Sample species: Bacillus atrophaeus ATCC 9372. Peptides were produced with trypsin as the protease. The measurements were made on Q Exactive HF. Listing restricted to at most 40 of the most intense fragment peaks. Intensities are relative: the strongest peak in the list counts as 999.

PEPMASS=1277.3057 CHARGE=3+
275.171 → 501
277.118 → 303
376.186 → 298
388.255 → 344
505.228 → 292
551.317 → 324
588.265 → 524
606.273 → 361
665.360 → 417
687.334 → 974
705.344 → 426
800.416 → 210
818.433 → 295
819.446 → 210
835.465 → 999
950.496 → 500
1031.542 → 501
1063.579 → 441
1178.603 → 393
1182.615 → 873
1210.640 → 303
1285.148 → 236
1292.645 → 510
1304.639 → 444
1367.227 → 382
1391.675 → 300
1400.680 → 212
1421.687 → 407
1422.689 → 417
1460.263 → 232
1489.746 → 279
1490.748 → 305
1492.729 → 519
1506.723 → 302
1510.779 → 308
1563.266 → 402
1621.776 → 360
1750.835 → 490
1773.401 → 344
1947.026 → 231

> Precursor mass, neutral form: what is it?
Multiplying (m/z − 1.00728) by 3 gives a neutral mass of 3828.895 Da.

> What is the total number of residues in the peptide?
34 residues in total.

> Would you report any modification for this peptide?
No reportable modification.

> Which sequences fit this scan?
DLFETVLNVETPKHELTIEEAENDLDGLNYLAGK 99%

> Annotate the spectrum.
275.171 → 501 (y3)
277.118 → 303 (int(FE))
376.186 → 298 (b3)
388.255 → 344 (y4)
505.228 → 292 (b4)
551.317 → 324 (y5)
588.265 → 524 (b5-H2O)
606.273 → 361 (b5)
665.360 → 417 (y6)
687.334 → 974 (b6-H2O)
705.344 → 426 (b6)
800.416 → 210 (b7-H2O)
818.433 → 295 (b7)
819.446 → 210 (unassigned)
835.465 → 999 (y8)
950.496 → 500 (y9)
1031.542 → 501 (b9)
1063.579 → 441 (y10)
1178.603 → 393 (y11)
1182.615 → 873 (unassigned)
1210.640 → 303 (unassigned)
1285.148 → 236 (y23²⁺)
1292.645 → 510 (y12)
1304.639 → 444 (unassigned)
1367.227 → 382 (unassigned)
1391.675 → 300 (y25-NH3²⁺)
1400.680 → 212 (unassigned)
1421.687 → 407 (y13)
1422.689 → 417 (y13 iso1)
1460.263 → 232 (unassigned)
1489.746 → 279 (unassigned)
1490.748 → 305 (unassigned)
1492.729 → 519 (y14)
1506.723 → 302 (y27²⁺)
1510.779 → 308 (unassigned)
1563.266 → 402 (y28²⁺)
1621.776 → 360 (y15)
1750.835 → 490 (unassigned)
1773.401 → 344 (unassigned)
1947.026 → 231 (unassigned)

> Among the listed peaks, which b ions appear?
b3, b4, b5, b6, b7 and b9.

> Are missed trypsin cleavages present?
Number missed: 1, directly after K13.

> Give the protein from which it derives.
Glucose-6-phosphate isomerase (pgi, A0ABM5M0D8), residues 323 to 356.